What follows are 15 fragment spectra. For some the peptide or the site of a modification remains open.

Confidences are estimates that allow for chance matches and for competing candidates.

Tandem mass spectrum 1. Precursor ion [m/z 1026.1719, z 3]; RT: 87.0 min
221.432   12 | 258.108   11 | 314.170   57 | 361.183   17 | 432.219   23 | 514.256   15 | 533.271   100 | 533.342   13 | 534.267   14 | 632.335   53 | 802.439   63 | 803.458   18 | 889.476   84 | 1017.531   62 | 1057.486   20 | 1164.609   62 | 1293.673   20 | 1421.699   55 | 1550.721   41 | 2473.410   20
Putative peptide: AEIIEEAETEVAEIQEQFQSGLVTAGER
Estimated confidence: fairly high
Runners-up: none in contention
Mass error: +1.8 ppm | Order taken from the database: A1-I3, I4-Q15, E16-Q17, G21-L22, G26-R28
Annotation: int. QE (258.108); b_3 (314.170); y_3 (361.183); y_4 (432.219); y_5 (533.271); y_6 (632.335); y_8 (802.439); y_9 (889.476); y_10 (1017.531); y_11 (1164.609); y_13 (1421.699)

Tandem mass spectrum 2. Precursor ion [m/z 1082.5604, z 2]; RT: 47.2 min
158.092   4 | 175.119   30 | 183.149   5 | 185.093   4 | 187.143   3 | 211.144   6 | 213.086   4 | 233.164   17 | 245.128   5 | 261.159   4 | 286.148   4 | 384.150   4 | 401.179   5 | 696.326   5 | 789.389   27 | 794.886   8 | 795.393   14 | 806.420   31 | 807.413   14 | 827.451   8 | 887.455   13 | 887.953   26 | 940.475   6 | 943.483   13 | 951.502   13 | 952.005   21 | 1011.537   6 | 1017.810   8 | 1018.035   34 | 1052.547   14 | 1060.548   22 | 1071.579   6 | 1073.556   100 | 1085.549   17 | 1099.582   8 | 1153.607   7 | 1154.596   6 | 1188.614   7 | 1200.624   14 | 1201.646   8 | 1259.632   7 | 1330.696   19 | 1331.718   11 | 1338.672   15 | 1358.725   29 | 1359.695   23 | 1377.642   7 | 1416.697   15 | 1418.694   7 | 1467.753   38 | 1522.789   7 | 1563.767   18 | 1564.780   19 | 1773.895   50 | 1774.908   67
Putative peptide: ERDLQALNATFVPFSAQTR
Estimated confidence: high
Runners-up: none in contention
Mass error: -0.5 ppm | Order taken from the database: L4-Q5, A6-L7, P13-T18
Annotation: y_1-NH3 (158.092); y_1 (175.119); b_2 (286.148); b_3-NH3 (384.150); b_3 (401.179); b_6-NH3 (696.326); y_7-NH3 (789.389); y_7 (806.420); b_8 (940.475); b_9 (1011.537); y_18 2+ (1018.035); y_9 (1052.547); p-H2O 2+ (1073.556); y_10 (1153.607); b_11 (1259.632); y_12 (1338.672); b_12 (1358.725); y_14 (1522.789)

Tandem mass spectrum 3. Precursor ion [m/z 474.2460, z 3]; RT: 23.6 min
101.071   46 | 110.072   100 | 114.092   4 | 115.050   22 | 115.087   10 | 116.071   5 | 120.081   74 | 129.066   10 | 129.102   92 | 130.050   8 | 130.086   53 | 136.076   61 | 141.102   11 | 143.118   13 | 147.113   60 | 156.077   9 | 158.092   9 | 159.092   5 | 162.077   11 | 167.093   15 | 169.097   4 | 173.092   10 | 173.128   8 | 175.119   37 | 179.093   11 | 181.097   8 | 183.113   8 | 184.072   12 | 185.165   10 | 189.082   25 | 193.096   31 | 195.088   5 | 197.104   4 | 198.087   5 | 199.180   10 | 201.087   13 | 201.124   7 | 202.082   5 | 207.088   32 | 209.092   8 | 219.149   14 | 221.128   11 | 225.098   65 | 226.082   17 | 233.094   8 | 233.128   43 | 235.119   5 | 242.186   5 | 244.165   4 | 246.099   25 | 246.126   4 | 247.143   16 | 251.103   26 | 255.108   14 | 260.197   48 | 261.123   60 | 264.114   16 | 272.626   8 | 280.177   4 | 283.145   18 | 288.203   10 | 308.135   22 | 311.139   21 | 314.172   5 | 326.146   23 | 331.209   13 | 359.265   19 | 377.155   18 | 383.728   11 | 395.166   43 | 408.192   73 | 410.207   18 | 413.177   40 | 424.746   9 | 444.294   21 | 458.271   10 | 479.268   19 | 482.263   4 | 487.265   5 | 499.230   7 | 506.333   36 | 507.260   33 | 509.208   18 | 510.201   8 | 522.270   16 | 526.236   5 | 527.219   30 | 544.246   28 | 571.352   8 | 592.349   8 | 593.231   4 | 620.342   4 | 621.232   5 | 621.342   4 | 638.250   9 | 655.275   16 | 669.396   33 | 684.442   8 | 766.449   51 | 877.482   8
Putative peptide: HSTSNQPYFVLK
Estimated confidence: high
Runners-up: none in contention
Mass error: +1.1 ppm | Order taken from the database: H1-S2
Annotation: imm(Q) (101.071); imm(H) (110.072); imm(F) (120.081); y_1-H2O (129.102); y_1-NH3 (130.086); imm(Y) (136.076); y_1 (147.113); int. SN-H2O (184.072); a_2 (197.104); b_4-H2O 2+ (198.087); int. SN (202.082); b_2-H2O (207.088); int. FV-CO (219.149); b_2 (225.098); int. PY-CO (233.128); y_2-H2O (242.186); int. FV (247.143); b_5-H2O 2+ (255.108); y_2 (260.197); int. PY (261.123); b_5 2+ (264.114); int. YF-CO (283.145); b_3-H2O (308.135); int. YF (311.139); b_3 (326.146); y_3 (359.265); y_6 2+ (383.728); b_4-H2O (395.166); int. PYF (408.192); int. YFV (410.207); b_4 (413.177); y_4 (506.333); int. PYFV (507.260); b_5-H2O (509.208); b_5 (527.219); int. PYFVL (620.342); b_6-NH3 (638.250); b_6 (655.275); y_5 (669.396); y_6 (766.449); y_7-NH3 (877.482)

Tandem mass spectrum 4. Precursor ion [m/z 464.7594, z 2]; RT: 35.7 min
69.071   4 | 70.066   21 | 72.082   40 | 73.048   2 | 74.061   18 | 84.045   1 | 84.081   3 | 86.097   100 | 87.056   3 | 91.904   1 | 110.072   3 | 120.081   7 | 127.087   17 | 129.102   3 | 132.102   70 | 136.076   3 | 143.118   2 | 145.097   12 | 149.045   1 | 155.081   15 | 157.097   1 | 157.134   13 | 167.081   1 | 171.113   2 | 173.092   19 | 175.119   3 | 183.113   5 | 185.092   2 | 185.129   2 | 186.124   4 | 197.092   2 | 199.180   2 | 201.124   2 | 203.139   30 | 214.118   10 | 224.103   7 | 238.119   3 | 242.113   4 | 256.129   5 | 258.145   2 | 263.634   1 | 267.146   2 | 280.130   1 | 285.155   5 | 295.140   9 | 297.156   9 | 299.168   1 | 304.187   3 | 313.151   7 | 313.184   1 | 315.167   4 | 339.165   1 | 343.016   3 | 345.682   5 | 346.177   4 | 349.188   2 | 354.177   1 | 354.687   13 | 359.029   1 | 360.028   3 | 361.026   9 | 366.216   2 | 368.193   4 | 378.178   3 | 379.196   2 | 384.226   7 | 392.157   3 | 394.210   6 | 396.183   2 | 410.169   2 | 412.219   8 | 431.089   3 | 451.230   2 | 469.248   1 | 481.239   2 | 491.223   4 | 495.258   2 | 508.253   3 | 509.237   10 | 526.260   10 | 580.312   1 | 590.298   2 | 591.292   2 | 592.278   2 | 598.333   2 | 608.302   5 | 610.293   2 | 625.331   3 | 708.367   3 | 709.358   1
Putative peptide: GPSAVNVTAI
Estimated confidence: high
Runners-up: none in contention
Mass error: +1.8 ppm | Order taken from the database: G1-P2
Annotation: imm(P) (70.066); imm(V) (72.082); imm(T) (74.061); imm(L/I) (86.097); imm(N) (87.056); a_2 (127.087); y_1 (132.102); int. AV-CO (143.118); int. TA-CO (145.097); b_2 (155.081); int. PS-CO (157.097); int. PS-H2O (167.081); int. AV (171.113); int. TA (173.092); int. VT-H2O (183.113); int. PS (185.092); y_2-H2O (185.129); int. VT (201.124); y_2 (203.139); a_3 (214.118); b_3-H2O (224.103); int. PSA-H2O (238.119); b_3 (242.113); int. PSA (256.129); int. SAV (258.145); a_4 (285.155); b_4-H2O (295.140); int. NVT-H2O (297.156); y_3 (304.187); b_4 (313.151); int. NVT (315.167); a_5 (384.226); b_5-H2O (394.210); b_5 (412.219); b_6-H2O (508.253); b_6-NH3 (509.237); b_6 (526.260); b_7-NH3 (608.302); b_7 (625.331); b_8-H2O (708.367); b_8-NH3 (709.358)

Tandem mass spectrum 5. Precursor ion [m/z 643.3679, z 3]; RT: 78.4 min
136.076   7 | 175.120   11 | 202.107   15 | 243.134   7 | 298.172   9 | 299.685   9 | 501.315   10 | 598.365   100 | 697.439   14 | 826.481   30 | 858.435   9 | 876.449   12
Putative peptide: FTSEQVLALLEVPALAAR
Estimated confidence: fairly high
Runners-up: none in contention
Mass error: +2.1 ppm | Order taken from the database: F1-A8, A14-A17
Annotation: y_1 (175.120); int. LE (243.134); y_6 2+ (299.685); y_5 (501.315); y_6 (598.365); y_7 (697.439); y_8 (826.481); b_8-H2O (858.435); b_8 (876.449)

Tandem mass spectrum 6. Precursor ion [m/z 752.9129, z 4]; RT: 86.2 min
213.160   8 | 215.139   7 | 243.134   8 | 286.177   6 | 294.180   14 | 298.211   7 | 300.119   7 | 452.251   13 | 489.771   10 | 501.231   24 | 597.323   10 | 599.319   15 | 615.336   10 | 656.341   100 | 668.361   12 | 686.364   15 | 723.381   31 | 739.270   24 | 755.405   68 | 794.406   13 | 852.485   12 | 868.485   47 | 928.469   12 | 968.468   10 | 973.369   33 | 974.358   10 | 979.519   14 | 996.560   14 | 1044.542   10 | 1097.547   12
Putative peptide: LALESTLAAITESLKEGDAVQLVGFGTFK
Estimated confidence: fairly high
Runners-up: none in contention
Mass error: +3.6 ppm | Order taken from the database: L1-L3, E4-T6, L7-V20, G26-T27, F28-K29
Annotation: int. LV (213.160); int. TL (215.139); int. LE (243.134); int. TLA (286.177); y_2 (294.180); b_3 (298.211); y_4 (452.251); y_9-H2O 2+ (489.771); b_6-H2O (597.323); y_5 (599.319); b_6 (615.336); y_6 (656.341); y_7 (755.405); b_9-H2O (852.485); y_8 (868.485); y_9-NH3 (979.519); y_9 (996.560)

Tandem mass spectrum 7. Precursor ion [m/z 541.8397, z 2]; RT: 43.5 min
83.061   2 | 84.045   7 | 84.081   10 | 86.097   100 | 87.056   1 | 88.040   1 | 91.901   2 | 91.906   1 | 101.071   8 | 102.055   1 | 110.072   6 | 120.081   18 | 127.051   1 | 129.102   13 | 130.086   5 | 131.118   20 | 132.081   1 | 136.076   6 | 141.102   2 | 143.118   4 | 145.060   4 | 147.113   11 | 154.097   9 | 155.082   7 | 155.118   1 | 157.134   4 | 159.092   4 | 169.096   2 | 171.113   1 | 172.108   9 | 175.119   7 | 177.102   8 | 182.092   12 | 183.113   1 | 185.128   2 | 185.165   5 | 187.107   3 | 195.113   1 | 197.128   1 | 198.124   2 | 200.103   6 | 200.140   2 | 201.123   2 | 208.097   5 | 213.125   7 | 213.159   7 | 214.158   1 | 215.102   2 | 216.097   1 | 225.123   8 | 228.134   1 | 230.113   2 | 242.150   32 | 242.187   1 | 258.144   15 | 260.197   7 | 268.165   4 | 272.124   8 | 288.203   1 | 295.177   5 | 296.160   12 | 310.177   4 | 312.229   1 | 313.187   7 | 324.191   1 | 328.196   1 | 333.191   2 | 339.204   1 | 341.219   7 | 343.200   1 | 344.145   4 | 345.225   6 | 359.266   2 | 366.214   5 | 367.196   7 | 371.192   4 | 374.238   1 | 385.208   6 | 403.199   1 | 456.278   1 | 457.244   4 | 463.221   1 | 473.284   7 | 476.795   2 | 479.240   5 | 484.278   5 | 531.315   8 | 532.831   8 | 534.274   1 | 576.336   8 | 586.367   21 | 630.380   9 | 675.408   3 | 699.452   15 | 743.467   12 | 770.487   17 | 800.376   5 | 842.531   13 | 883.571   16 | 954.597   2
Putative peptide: QALAILQGLR
Estimated confidence: high
Runners-up: none in contention
Mass error: +3.8 ppm | Order taken from the database: Q1-A2
Annotation: imm(Q-NH3) (84.045); imm(L/I) (86.097); a_1 (101.071); int. GL-CO (143.118); int. AL-CO (157.134); int. GL (171.113); a_2 (172.108); y_1 (175.119); b_2-H2O (182.092); int. AL (185.128); b_2 (200.103); int. LQ (242.150); y_2 (288.203); b_3-H2O (295.177); b_3-NH3 (296.160); b_3 (313.187); y_3-NH3 (328.196); y_3 (345.225); b_4-H2O (366.214); b_4-NH3 (367.196); y_4 (473.284); p-H2O 2+ (532.831); y_5 (586.367); y_6 (699.452); y_7 (770.487); y_8 (883.571)

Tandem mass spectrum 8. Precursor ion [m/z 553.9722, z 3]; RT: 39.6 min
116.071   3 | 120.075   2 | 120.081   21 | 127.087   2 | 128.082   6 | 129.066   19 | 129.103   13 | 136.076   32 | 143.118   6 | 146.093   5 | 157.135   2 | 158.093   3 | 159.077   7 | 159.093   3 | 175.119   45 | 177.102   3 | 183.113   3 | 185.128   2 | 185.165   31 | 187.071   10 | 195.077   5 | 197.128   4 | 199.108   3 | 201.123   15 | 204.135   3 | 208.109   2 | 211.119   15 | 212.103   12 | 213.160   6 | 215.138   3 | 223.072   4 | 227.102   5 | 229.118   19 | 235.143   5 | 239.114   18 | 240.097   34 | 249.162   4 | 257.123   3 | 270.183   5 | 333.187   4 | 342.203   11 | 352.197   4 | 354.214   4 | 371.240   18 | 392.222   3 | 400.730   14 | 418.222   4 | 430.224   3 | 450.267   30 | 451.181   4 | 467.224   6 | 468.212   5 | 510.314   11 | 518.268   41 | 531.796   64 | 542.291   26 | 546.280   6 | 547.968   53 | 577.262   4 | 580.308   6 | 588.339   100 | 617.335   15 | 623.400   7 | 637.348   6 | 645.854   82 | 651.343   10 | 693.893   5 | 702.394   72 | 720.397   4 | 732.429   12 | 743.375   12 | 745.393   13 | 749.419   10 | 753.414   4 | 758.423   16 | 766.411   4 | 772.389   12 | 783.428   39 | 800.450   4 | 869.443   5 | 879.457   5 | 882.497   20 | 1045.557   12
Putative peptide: QQLDLYVC(+57.02)LRPVR
Estimated confidence: high
Runners-up: none in contention
Mass error: +1.3 ppm | Order taken from the database: C8-R10, P11-V12
Annotation: imm(Y) (136.076); y_1-NH3 (158.093); y_1 (175.119); int. PV (197.128); int. LD-CO (201.123); int. LD (229.118); b_2-H2O (239.114); b_2-NH3 (240.097); b_2 (257.123); int. LDL (342.203); b_3-H2O (352.197); y_3-NH3 (354.214); y_3 (371.240); y_6-NH3 2+ (392.222); y_6 2+ (400.730); int. C(+57.02)LR (430.224); y_7 2+ (450.267); b_4-H2O (467.224); b_4-NH3 (468.212); y_4-NH3 (510.314); y_8 2+ (531.796); p-H2O 3+ (547.968); b_5-H2O (580.308); y_9 2+ (588.339); y_5-NH3 (623.400); y_10-NH3 2+ (637.348); y_10 2+ (645.854); y_11 2+ (702.394); b_6-H2O (743.375); y_6-NH3 (783.428); y_6 (800.450); y_7-NH3 (882.497); y_8-NH3 (1045.557)

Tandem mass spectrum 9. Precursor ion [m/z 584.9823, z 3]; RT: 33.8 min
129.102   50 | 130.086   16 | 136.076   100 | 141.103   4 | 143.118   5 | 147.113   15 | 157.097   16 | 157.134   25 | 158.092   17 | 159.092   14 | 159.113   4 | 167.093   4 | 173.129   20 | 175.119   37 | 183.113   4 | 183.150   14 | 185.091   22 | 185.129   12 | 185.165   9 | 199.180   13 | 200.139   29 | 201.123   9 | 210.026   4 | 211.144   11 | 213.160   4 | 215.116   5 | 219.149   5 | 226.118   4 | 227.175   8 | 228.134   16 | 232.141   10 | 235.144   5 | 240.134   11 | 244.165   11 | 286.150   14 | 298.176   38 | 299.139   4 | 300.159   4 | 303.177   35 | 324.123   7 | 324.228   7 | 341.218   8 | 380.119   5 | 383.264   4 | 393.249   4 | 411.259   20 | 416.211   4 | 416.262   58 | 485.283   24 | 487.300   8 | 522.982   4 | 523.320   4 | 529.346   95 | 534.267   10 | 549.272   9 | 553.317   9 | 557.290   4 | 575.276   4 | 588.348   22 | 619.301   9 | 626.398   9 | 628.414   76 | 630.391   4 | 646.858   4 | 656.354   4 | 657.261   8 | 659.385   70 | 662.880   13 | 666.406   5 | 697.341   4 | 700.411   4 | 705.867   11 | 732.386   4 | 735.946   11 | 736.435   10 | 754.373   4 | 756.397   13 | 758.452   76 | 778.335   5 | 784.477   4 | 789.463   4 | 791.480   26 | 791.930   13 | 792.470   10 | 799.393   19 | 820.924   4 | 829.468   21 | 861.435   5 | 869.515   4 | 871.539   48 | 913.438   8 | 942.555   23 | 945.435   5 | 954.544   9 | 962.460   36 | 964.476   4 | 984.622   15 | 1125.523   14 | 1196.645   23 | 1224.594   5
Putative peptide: LADEKGGQYYVIIAGR
Estimated confidence: high
Runners-up: none in contention
Mass error: +2.5 ppm | Order taken from the database: L1-A2, G6-Q8
Annotation: imm(Y) (136.076); a_2 (157.134); y_1-NH3 (158.092); y_1 (175.119); b_2 (185.129); int. VI-CO (185.165); int. II-CO (199.180); int. VI (213.160); y_2-NH3 (215.116); int. II (227.175); y_2 (232.141); y_3-NH3 (286.150); b_3 (300.159); y_3 (303.177); y_4 (416.262); y_5 (529.346); b_5 (557.290); y_6 (628.414); y_12 2+ (662.880); y_7 (791.480); b_8 (799.393); b_9-NH3 (945.435); y_8 (954.544); b_9 (962.460); b_10 (1125.523); y_11 (1196.645); b_11 (1224.594)

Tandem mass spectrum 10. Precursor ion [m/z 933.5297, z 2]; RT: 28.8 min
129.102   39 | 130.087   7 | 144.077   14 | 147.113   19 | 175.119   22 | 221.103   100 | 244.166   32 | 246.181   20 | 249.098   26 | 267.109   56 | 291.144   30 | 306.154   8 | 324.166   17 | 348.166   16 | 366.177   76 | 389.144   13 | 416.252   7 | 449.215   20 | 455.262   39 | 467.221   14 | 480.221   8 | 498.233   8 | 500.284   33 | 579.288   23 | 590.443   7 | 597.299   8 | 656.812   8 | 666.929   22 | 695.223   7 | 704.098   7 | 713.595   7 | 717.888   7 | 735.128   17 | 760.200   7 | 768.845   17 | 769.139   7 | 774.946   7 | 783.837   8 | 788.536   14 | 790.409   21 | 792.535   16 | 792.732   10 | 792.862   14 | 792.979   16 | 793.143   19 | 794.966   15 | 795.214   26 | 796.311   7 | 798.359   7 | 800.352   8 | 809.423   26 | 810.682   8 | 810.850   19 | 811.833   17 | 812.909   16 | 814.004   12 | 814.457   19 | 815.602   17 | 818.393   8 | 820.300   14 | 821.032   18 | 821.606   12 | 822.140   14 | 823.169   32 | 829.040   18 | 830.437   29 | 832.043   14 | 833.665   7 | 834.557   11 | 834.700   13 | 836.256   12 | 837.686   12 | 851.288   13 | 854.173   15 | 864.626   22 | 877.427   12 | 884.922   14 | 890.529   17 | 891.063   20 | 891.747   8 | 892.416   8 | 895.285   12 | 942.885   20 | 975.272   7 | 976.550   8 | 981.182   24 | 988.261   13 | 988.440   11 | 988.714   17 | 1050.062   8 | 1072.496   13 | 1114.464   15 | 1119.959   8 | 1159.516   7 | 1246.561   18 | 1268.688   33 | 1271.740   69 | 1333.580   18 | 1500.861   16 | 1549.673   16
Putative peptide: EHVTKPVVGYIAGVTAPK
Estimated confidence: fairly high
Runners-up: none in contention
Mass error: +2.0 ppm | Order taken from the database: E1-H2, P6-V8, G9-V14, T15-A16
Annotation: y_1-H2O (129.102); y_1-NH3 (130.087); y_1 (147.113); y_2 (244.166); b_2-H2O (249.098); b_2 (267.109); b_3-H2O (348.166); b_3 (366.177); y_4 (416.252); b_4-H2O (449.215); b_4 (467.221); y_10 (976.550); y_13 (1271.740); y_15 (1500.861)

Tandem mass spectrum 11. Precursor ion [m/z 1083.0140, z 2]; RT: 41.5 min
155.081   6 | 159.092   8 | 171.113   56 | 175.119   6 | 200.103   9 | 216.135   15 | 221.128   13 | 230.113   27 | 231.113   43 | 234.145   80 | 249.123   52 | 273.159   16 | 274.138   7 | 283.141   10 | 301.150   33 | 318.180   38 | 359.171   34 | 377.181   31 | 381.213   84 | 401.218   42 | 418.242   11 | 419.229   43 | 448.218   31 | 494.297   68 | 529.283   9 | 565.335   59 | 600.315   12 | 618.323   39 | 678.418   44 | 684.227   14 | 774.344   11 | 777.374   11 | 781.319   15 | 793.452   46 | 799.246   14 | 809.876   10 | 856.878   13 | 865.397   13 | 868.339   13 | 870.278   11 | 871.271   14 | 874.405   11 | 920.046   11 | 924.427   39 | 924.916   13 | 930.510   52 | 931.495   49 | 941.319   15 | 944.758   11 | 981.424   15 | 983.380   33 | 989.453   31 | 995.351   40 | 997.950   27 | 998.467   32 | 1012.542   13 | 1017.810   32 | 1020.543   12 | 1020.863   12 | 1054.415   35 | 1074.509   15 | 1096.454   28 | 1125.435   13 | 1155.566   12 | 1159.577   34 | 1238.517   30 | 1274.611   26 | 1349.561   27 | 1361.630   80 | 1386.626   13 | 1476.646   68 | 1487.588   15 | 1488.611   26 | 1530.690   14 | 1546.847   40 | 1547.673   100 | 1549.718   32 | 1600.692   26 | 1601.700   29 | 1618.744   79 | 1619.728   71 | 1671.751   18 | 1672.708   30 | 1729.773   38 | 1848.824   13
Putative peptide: AVFTQAADSDNDHDLALFSK
Estimated confidence: high
Runners-up: none in contention
Mass error: +2.8 ppm | Order taken from the database: A1-V2, N11-D12, S19-K20
Annotation: b_2 (171.113); int. QA (200.103); y_2-H2O (216.135); int. FT-CO (221.128); int. TQ (230.113); int. FT-H2O (231.113); y_2 (234.145); int. FT (249.123); int. TQA-H2O (283.141); int. TQA (301.150); b_3 (318.180); int. FTQ-H2O (359.171); int. FTQ (377.181); y_3 (381.213); b_4-H2O (401.218); b_4 (419.229); int. FTQA (448.218); y_4 (494.297); b_5-H2O (529.283); y_5 (565.335); b_6-H2O (600.315); b_6 (618.323); y_6 (678.418); y_14 2+ (774.344); y_7 (793.452); y_15 2+ (809.876); y_16-NH3 2+ (865.397); b_9-NH3 (874.405); y_17 2+ (924.427); y_8 (930.510); y_18-NH3 2+ (989.453); y_18 2+ (997.950); p-NH3 2+ (1074.509); y_10 (1159.577); y_11 (1274.611); y_12 (1361.630); y_13 (1476.646); b_14 (1487.588); y_14-NH3 (1530.690); y_14 (1547.673); b_15 (1600.692); y_15-NH3 (1601.700); y_15 (1618.744); b_16 (1671.751); y_16-NH3 (1729.773)

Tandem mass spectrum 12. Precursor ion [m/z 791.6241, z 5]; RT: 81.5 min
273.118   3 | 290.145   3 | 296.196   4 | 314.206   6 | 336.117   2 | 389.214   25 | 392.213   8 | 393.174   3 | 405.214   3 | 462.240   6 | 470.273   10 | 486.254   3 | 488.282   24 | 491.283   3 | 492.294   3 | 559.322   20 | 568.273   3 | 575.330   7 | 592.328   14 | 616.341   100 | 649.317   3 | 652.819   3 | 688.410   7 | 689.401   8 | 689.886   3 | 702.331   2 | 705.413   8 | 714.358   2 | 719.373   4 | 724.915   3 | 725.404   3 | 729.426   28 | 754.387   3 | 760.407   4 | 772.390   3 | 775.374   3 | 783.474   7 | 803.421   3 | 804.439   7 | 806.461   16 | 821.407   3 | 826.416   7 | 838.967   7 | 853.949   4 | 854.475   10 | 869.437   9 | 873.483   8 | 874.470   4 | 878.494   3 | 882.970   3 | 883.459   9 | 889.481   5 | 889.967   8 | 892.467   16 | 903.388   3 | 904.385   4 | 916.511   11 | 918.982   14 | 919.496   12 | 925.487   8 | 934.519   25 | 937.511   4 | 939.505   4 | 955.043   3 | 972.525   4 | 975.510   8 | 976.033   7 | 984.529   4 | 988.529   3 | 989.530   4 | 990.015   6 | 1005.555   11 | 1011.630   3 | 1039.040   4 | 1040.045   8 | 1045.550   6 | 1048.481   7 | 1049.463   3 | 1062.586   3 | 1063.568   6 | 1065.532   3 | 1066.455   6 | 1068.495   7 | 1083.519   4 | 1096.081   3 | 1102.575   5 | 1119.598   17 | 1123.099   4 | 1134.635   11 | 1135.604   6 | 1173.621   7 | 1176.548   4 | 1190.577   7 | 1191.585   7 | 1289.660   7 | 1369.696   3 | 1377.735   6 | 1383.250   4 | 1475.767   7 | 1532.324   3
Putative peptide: LVTYQTDALGQPVHQILVEAATDIDKELYLGAVVDR
Estimated confidence: fairly high
Runners-up: none in contention
Mass error: +1.4 ppm | Order taken from the database: L1-T3, Y4-D7, A8-Q15, V18-A20, D23-I24, D25-K26, L28-Y29, D35-R36
Annotation: y_2-NH3 (273.118); y_2 (290.145); b_3-H2O (296.196); b_3 (314.206); y_3 (389.214); int. TYQ (393.174); int. YLGA (405.214); y_4-H2O (470.273); int. IDKE (486.254); y_4 (488.282); int. HQIL (492.294); y_5 (559.322); int. PVHQI (575.330); y_6 (616.341); int. PVHQIL (688.410); y_7 (729.426); y_14 2+ (803.421); b_7 (821.407); b_15 2+ (826.416); y_15 2+ (853.949); y_8-H2O (874.470); b_16 2+ (882.970); y_16 2+ (889.481); b_17 2+ (939.505); y_9-NH3 (988.529); y_9-NH3 isotope (989.530); y_9 (1005.555); y_19 2+ (1039.040); y_10 (1134.635); b_13-NH3 (1369.696); y_12 (1377.735)

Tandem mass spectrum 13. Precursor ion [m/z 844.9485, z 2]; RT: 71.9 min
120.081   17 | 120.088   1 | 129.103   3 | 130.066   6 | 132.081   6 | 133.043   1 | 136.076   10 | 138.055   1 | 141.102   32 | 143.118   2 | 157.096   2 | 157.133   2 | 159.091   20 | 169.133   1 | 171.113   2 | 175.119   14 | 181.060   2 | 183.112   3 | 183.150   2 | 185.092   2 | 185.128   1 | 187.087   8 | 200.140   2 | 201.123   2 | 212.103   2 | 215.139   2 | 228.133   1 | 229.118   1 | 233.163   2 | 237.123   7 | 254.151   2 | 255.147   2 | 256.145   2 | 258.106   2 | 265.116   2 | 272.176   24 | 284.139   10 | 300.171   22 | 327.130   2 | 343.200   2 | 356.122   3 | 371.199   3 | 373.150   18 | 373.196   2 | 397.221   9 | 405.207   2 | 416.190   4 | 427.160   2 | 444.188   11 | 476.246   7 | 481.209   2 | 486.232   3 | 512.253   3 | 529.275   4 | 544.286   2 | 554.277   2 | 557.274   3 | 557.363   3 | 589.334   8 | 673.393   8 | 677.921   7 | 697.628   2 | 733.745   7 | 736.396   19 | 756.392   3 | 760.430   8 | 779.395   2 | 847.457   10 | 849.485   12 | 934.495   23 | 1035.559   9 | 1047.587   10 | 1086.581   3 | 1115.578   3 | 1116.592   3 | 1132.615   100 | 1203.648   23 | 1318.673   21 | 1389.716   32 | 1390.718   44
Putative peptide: IWADAPWIFLATER
Estimated confidence: high
Runners-up: none in contention
Mass error: +6.0 ppm | Order taken from the database: I1-W2, T12-E13
Annotation: imm(F) (120.081); int. LA-CO (157.133); imm(W) (159.091); y_1 (175.119); int. LA (185.128); int. PW-CO (256.145); int. ADA (258.106); a_2 (272.176); int. PW (284.139); b_2 (300.171); int. WAD (373.150); int. PWI (397.221); y_3 (405.207); int. WADA (444.188); y_4 (476.246); b_4 (486.232); a_5 (529.275); b_5 (557.274); y_5 (589.334); y_6 (736.396); y_13-H2O 2+ (779.395); y_7 (849.485); y_8 (1035.559); y_9-NH3 (1115.578); y_9 (1132.615); y_10 (1203.648); y_11 (1318.673); y_12 (1389.716); y_12 isotope (1390.718)

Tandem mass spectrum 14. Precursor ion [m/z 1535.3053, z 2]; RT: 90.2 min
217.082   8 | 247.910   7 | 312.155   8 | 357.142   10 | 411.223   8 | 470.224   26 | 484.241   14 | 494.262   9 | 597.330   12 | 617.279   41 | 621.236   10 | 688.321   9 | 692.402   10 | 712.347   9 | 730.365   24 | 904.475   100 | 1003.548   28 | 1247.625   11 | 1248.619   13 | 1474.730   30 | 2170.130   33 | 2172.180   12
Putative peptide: DTGTIEIVAPLSGEIVNIEDVPDVVFAEK
Estimated confidence: fairly high
Runners-up: none in contention
Mass error: +5.1 ppm | Order taken from the database: D1-T2, G3-E6, V8-A9, P10-V16, N17-I18, E19-D20, P22-D23, F26-K29
Annotation: b_2 (217.082); int. DVP (312.155); b_4-H2O (357.142); int. VPDV (411.223); b_5-H2O (470.224); int. PLSGE (484.241); y_4 (494.262); int. PLSGEI (597.330); b_6 (617.279); y_6 (692.402); b_7-H2O (712.347); b_7 (730.365); y_8 (904.475); y_9 (1003.548); y_11 (1247.625); y_11 isotope (1248.619); y_13 (1474.730); y_20 (2170.130)

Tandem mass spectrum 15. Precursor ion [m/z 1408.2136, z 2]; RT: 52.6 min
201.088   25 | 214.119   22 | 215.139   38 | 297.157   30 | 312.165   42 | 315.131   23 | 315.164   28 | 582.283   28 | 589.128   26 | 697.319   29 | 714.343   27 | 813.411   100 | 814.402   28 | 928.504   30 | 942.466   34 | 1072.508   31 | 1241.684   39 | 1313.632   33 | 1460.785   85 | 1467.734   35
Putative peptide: TLAEGQNVEFEIQDGQKGPSAVNVTAI
Estimated confidence: low
Runners-up: none in contention
Annotation: int. AE (201.088); int. NV (214.119); b_2 (215.139); int. NVT-H2O (297.157); int. EGQ (315.131); int. NVT (315.164); b_6-H2O (582.283); b_7-NH3 (697.319); b_7 (714.343); b_8 (813.411); y_10 (928.504); y_13 (1241.684); b_12-H2O (1313.632); y_15-NH3 (1467.734)

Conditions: The digesting enzyme was trypsin. Acquisition: HCD on Q Exactive HF.